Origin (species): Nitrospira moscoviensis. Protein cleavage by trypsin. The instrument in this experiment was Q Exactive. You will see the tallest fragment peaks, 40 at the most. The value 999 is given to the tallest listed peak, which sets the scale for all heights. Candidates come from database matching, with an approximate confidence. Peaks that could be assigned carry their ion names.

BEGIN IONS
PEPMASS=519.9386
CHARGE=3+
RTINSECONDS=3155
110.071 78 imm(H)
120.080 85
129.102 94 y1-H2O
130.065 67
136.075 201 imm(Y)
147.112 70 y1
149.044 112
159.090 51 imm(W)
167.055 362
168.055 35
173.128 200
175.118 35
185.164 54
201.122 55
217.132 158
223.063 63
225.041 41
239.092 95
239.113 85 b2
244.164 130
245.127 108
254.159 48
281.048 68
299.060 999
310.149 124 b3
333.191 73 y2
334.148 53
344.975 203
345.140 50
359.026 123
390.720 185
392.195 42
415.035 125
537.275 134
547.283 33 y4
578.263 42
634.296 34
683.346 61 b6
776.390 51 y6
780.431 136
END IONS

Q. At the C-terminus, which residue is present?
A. Residue: lysine (K).

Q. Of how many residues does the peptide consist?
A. A total of 13 residues.

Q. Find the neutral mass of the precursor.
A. 1556.794 Da, found by subtracting 1.00728 from the m/z and multiplying the difference by 3.

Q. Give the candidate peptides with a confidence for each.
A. THAPIYVTQDVWK [0.99]

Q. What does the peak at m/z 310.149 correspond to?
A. The peak at m/z 310.149 is assigned to b3, which represents the first 3 residues (THA), charge 1+.

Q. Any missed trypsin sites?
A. None.